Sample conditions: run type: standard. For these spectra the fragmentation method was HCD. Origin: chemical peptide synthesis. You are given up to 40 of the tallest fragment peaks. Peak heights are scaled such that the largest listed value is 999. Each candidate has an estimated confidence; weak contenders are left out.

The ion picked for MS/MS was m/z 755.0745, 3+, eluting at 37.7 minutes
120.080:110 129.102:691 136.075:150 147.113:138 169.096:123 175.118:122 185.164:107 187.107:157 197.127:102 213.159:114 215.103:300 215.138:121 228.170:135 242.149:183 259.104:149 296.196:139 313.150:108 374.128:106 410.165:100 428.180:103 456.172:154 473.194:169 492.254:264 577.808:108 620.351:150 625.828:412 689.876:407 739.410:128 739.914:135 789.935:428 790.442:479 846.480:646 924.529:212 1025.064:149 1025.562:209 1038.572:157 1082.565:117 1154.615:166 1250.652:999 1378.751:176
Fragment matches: y1 +R = 175.118 | y4 +GPY = 492.254 | y5 +K = 620.351 | y7 +GL = 790.442 | y9 +FT = 1038.572 | y11 +PD = 1250.652 | y11^2+ = 625.828 | y12 +K = 1378.751 | y12^2+ = 689.876 | y13^2+ +V = 739.410 | y14^2+ +T = 789.935 | y15^2+ +I = 846.480 | y17^2+ +GV = 924.529 | y19^2+ +SN = 1025.064 | y20^2+ +D = 1082.565 | b2 +VD = 215.103 | b5 +SNG = 473.194 | b5-NH3 = 456.172 | a2 = 187.107 | VI-CO internal = 185.164 | IT-H2O internal = 197.127 | VI internal = 213.159 | IT internal = 215.138 | VK internal = 228.170 | SNG internal = 259.104 | DSNG internal = 374.128 | immonium F = 120.080 | immonium Y = 136.075 | y13^2+ iso1 = 739.914 | y19^2+ iso1 = 1025.562
Rank 1: VDSNGVITVKPDFTGLKGPYR
Reliability: confident, 99%
Modifications: none; Formula: C102H163N27O31; Error: +0.4 ppm; Measured neutral mass: 2262.202 Da; Stretches of unproven order: S3-N4, P11-D12, F13-T14, G15-L16, G18-Y20